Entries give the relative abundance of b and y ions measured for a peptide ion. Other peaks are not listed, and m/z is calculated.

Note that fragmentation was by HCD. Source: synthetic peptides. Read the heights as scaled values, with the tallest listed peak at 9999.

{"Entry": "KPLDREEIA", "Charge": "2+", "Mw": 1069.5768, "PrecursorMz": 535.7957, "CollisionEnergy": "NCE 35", "mz": [203.14,226.15,339.24,370.21,434.73,454.27,471.75,491.27,617.33,732.35,845.44,868.45,942.49], "y": [600,1000,200,200,2199,200,2600,1700,1000,1300,2500,500,9999], "label": ["y2","b2","b3","b6^2","b7^2","b4","y8^2","b8^2","y5","y6","y7","b7","y8"]}

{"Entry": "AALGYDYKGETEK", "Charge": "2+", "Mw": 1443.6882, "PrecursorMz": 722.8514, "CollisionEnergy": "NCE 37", "mz": [143.08,147.11,256.17,276.16,313.19,346.18,377.20,427.72,485.23,506.25,563.27,566.76,585.28,591.28,595.27,651.81,687.33,691.36,854.43,939.46,969.45,1068.50,1132.52,1189.54,1302.62,1373.66], "y": [3899,3401,1300,1200,1700,100,2900,1000,1100,1000,9999,1800,100,400,4299,2700,600,4799,6201,100,5800,200,2099,6801,1100,100], "label": ["b2","y1","b3","y2","b4","y6^2","y3","y7^2","y8^2","y4","y5","y9^2","b11^2","b6","y10^2","y11^2","y12^2","y6","y7","b9","y8","b10","y9","y10","y11","y12"]}

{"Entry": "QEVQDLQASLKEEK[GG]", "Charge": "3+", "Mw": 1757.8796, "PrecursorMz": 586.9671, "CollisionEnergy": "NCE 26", "mz": [258.11,261.16,357.18,390.20,424.23,459.75,485.24,519.24,523.78,580.32,600.26,637.83,647.34,685.35,701.86,713.35,749.87,751.40,760.42,841.41,847.45,918.49,1046.55], "y": [2600,5097,5097,700,1500,2300,1200,800,1999,1800,4899,2500,3401,1100,2500,2700,1800,2700,2800,1100,7900,9999,2600], "label": ["b2","y1","b3","y2","y6^2","y7^2","b4","y3","y8^2","y9^2","b5","y10^2","y4","b12^2","y11^2","b6","b13^2","y12^2","y5","b7","y6","y7","y8"]}

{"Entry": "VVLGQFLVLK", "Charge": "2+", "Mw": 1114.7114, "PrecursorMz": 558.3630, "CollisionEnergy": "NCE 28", "mz": [147.11,199.14,260.20,312.23,359.27,374.24,459.29,472.35,508.83,619.42,747.48,804.50,917.58,1016.65], "y": [400,4199,500,300,400,200,900,300,200,700,600,4699,9999,700], "label": ["y1","b2","y2","b3","y3","y6^2","y8^2","y4","y9^2","y5","y6","y7","y8","y9"]}

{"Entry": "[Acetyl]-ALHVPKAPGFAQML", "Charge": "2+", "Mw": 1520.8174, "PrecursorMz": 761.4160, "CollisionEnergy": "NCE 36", "mz": [132.10,263.14,364.20,391.20,457.27,463.27,530.80,560.32,566.32,630.35,688.41,759.45,763.38,834.42,1059.57,1060.59,1131.63,1158.63,1259.69], "y": [500,900,9999,200,100,4699,300,100,500,600,100,500,1600,400,1300,500,300,200,200], "label": ["y1","y2","b3","y3","b9^2","b4","b10^2","b5","b11^2","b12^2","b6","b7","y7","y8","y10","b10","b11","y11","b12"]}

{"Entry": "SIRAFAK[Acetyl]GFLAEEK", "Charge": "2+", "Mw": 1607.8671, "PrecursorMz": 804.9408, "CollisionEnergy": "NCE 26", "mz": [147.11,276.16,357.22,405.20,476.24,510.78,567.33,575.33,589.32,602.85,646.37,667.37,704.88,793.41,816.47,873.49,1020.56,1133.65,1204.68,1333.73,1462.77], "y": [5600,8398,1400,1700,5898,3899,3501,900,3401,900,1700,1200,1100,2900,4499,1500,7099,6098,7299,9999,7499], "label": ["y1","y2","b3","y3","y4","b9^2","b10^2","b5","y5","b11^2","b6","b12^2","y12^2","y7","b7","b8","b9","b10","b11","b12","b13"]}

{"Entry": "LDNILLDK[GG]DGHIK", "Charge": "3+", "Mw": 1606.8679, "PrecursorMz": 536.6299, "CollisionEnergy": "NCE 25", "mz": [147.11,229.12,260.20,343.16,397.26,406.22,454.28,456.25,463.74,520.28,569.30,576.82,633.36,674.85,690.39,747.90,811.44,926.47,1039.55,1152.64], "y": [700,3000,700,3000,200,600,800,1500,1300,2700,1300,7699,2400,300,8598,9999,900,1999,1700,1100], "label": ["y1","b2","y2","b3","y3","y6^2","y4","b4","y7^2","y8^2","y5","y9^2","y10^2","b11^2","y11^2","y12^2","y6","y7","y8","y9"]}

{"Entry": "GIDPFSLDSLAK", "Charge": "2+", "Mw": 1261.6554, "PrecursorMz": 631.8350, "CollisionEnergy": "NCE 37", "mz": [147.11,171.11,218.15,286.14,331.23,418.27,440.74,489.27,533.29,546.78,646.38,733.41,880.48,977.53,1092.56], "y": [1999,7099,2700,2099,1200,4199,100,2700,3000,100,2800,9999,5800,4199,1100], "label": ["y1","b2","y2","b3","y3","y4","y8^2","y9^2","y5","y10^2","y6","y7","y8","y9","y10"]}

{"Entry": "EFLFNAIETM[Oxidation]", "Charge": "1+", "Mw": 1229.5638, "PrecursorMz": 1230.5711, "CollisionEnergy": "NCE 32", "mz": [166.05,267.10,277.12,390.20,396.14,537.27,722.35,835.43], "y": [4389,6830,7441,5244,1586,1950,9999,1586], "label": ["y1","y2","b2","b3","y3","b4","b6","b7"]}

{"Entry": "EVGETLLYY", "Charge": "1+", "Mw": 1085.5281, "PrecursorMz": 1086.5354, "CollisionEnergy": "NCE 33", "mz": [182.08,229.12,286.14,345.14,415.18,458.23,516.23,629.31,742.40,905.46], "y": [606,3332,5908,6362,4243,757,4545,9999,3029,606], "label": ["y1","b2","b3","y2","b4","y3","b5","b6","b7","b8"]}

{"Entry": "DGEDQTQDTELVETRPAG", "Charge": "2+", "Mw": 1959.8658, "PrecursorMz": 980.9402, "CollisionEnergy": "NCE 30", "mz": [173.06,244.13,302.10,400.23,417.13,501.28,545.18,630.32,646.23,729.39,842.47,889.32,971.52,1072.56,1187.59,1315.65,1416.70], "y": [900,1899,2600,1999,2300,4199,1700,9999,1899,6000,4299,900,2600,4199,5097,3601,2800], "label": ["b2","y3","b3","y4","b4","y5","b5","y6","b6","y7","y8","b8","y9","y10","y11","y12","y13"]}